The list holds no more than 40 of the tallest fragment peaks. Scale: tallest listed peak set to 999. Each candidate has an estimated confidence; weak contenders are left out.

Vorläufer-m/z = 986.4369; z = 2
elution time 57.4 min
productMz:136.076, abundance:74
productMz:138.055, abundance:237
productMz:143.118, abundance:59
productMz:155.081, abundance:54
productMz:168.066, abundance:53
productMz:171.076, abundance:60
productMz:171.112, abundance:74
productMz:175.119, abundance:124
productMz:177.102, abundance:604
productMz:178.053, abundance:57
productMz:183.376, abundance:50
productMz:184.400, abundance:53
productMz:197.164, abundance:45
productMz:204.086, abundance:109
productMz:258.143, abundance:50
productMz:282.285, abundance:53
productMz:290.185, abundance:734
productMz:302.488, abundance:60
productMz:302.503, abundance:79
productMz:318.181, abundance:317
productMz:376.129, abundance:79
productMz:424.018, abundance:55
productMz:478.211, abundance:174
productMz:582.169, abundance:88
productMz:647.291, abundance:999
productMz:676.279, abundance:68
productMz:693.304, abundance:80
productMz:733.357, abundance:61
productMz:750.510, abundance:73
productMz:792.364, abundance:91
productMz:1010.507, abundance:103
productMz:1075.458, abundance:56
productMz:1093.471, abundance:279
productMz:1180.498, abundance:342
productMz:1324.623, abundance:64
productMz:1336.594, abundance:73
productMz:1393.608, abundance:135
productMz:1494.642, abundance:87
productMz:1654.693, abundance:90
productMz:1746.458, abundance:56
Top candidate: [+57.0215]-FLC[+57.0215]TGGVSPYADPNTC[+57.0215]R
Match confidence: 0.70
Fragment ions: y1 = 175.119; y5 = 647.291; y9 = 1093.471; y10 = 1180.498; y12 = 1336.594; y13 = 1393.608; y15 = 1654.693; b2 = 318.181; b3 = 478.211; b6 = 693.304; b7 = 792.364; y9-H2O = 1075.458; a1 = 177.102; a2 = 290.185; int. NTC[+57.0215] = 376.129; immonium Y = 136.076

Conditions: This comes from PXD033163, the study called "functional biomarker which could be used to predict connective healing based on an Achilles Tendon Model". Source organism: Homo sapiens. Protein cleavage by trypsin. Fragmentation: HCD.